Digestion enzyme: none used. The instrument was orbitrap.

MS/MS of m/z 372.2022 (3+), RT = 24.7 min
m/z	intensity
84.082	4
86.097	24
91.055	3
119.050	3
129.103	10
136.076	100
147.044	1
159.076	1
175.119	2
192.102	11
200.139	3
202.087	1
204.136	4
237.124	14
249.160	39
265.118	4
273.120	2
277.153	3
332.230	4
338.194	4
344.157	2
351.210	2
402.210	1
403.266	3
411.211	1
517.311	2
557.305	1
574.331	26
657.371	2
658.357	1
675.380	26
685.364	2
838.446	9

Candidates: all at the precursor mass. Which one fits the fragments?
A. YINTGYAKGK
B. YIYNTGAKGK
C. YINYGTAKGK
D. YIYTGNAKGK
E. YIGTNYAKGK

Candidate D. Per candidate, the matched b and y ions number 5 for A, 7 for B, 5 for C, 9 for D and 5 for E.

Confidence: confident
Assignments:
| m/z | ion |
|---|---|
| 204.136 | y2 |
| 332.230 | y3 |
| 403.266 | y4 |
| 517.311 | y5 |
| 574.331 | y6 |
| 675.380 | y7 |
| 338.194 | y7++ |
| 838.446 | y8 |
| 277.153 | b2 |
| 129.103 | y1-H2O |
| 557.305 | y6-NH3 |
| 657.371 | y7-H2O |
| 658.357 | y7-NH3 |
| 411.211 | y8-NH3++ |
| 249.160 | a2 |
| 159.076 | int TG |
| 200.139 | int AK |
| 237.124 | int YT-CO |
| 265.118 | int YT |
| 273.120 | int TGN |
| 344.157 | int TGNA |
| 84.082 | imm. K-NH3 |
| 86.097 | imm. L/I |
| 136.076 | imm. Y |